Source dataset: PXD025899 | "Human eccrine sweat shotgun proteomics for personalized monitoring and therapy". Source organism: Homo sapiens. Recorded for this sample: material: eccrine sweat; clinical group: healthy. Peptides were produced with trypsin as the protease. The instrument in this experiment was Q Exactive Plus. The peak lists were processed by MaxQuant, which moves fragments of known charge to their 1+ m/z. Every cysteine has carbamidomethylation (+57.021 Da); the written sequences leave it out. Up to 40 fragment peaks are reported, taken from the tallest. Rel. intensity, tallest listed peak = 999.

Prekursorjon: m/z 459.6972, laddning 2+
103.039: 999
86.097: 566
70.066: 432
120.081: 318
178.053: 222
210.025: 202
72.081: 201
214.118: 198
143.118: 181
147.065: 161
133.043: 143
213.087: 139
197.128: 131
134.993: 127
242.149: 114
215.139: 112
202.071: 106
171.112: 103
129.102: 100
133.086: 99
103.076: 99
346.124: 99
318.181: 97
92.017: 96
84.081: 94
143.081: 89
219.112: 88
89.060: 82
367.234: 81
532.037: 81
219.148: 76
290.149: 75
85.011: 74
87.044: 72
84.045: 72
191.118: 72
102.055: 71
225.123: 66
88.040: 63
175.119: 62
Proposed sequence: none found